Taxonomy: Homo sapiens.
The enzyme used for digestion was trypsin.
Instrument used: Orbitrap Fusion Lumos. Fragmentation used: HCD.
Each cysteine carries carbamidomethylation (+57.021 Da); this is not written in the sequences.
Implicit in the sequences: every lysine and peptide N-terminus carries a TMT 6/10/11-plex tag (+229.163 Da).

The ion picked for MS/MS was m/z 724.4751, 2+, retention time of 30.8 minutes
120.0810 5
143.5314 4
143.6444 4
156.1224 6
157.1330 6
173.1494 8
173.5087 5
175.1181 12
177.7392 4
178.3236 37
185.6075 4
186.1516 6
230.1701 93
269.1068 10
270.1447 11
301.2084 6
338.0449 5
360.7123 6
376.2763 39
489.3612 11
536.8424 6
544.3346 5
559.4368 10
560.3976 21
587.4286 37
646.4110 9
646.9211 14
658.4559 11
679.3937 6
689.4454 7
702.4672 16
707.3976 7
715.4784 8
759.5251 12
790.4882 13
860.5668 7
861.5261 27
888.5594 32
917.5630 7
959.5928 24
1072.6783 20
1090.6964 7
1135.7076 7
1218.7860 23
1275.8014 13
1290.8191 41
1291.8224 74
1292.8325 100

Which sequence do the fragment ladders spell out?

The precursor m/z of 724.4751 at charge 2+ translates to a neutral mass of 1446.936 Da.

y series | from C-terminus | start H2O + H+ (19.018):
y1 376.2763: +357.2585 = K(+229.16)
y2 489.3612: +113.0849 = L/I
y3 560.3976: +71.0364 = A
y4 689.4454: +129.0478 = E
y5 790.4882: +101.0428 = T
y6 861.5261: +71.0379 = A
Last y ion to whole peptide (MH+): 586.42 = K(+229.16) with the terminal +229.16

b series (read from the N-terminus; start 1.007, a proton):
b1 587.4286: +586.4213 = K(+229.16) with the terminal +229.16
b 888.5594: +301.1308 = an open gap
b 959.5928: +71.0334 = A
b 1072.6783: +113.0855 = L/I
Gap between the last b ion and the whole peptide (MH+, less water): 357.25 = K(+229.16)

Spectrum assigned to KATEALK (calc. 1446.938 Da). The mass differences alone cannot distinguish L from I.

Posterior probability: 0.99
Assignments: y1 376.2763 | y2 489.3612 | y3 560.3976 | y4 689.4454 | y5 790.4882 | y6 861.5261 | b1 587.4286 | b4 888.5594 | b5 959.5928 | b6 1072.6783 | b6 2+ 536.8424 | a1 559.4368 | a4 860.5668 | parent-H2O 2+ 715.4784 | cleaved tag 230.1701